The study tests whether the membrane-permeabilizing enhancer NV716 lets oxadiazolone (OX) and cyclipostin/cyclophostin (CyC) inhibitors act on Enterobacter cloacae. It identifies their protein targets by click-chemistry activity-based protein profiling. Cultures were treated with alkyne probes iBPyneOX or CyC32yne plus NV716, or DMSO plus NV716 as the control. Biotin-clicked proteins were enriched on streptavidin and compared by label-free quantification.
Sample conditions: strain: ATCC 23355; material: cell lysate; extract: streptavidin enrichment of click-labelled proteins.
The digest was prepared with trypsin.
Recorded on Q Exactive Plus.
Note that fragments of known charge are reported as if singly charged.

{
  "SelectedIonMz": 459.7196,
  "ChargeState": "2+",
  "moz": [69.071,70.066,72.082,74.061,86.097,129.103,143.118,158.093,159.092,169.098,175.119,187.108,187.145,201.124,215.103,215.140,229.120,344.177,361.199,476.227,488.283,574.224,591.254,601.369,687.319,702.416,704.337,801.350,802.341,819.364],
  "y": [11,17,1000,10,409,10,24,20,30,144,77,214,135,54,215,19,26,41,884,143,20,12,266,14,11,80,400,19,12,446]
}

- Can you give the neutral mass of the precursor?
  917.425 Da, the result of (m/z minus 1.00728) times 2.

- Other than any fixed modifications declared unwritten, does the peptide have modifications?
  No, none to report.

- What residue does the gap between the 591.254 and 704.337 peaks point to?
  gap=113.083; residue=leucine or isoleucine (L/I); residue mass=113.084

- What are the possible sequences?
  VDIDDWR
Confidence in the match: firm

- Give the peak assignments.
  175.119 = y1 | 361.199 = y2 | 476.227 = y3 | 591.254 = y4 | 704.337 = y5 | 819.364 = y6 | 215.103 = b2 | 158.093 = y1-17 | 344.177 = y2-17 | 574.224 = y4-17 | 801.350 = y6-18 | 802.341 = y6-17 | 187.108 = a2 | 201.124 = internal DI-28 | 229.120 = internal DI | 72.082 = immonium V | 86.097 = immonium L/I | 159.092 = immonium W

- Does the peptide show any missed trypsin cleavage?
  None present.

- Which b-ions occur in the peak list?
  b2.

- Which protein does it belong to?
  Glucose-6-phosphate 1-dehydrogenase (zwf, A0A144H1I3), residues 321 to 327 (not unique: other genes encoding it, 1).